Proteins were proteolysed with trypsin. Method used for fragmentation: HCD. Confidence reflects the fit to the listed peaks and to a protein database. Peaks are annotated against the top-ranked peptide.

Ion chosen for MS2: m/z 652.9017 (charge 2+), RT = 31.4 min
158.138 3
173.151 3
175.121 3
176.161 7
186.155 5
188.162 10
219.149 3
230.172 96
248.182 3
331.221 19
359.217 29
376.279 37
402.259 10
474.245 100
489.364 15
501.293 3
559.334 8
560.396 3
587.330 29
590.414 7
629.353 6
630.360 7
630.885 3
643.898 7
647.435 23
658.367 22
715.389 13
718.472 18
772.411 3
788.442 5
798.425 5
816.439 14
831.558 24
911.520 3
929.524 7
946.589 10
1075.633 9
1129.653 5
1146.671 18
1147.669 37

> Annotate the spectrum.
230.172 (whole tag); 331.221 (a1); 359.217 (b1); 376.279 (y1); 474.245 (b2); 489.364 (y2); 559.334 (a3); 587.330 (b3); 590.414 (y3); 643.898 (p-H2O²⁺); 647.435 (y4); 658.367 (b4); 715.389 (b5); 718.472 (y5); 788.442 (a6); 798.425 (b6-H2O); 816.439 (b6); 831.558 (y6); 911.520 (b7-H2O); 929.524 (b7); 946.589 (y7)

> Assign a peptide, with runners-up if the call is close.
1) [+229.1629]-EDLAGTLK[+229.1629]	99%

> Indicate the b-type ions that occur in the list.
b1, b2, b3, b4, b5, b6 and b7.

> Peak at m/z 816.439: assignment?
m/z 816.439 is identified as b6, representing the first 6 residues (EDLAGT), charge 1+.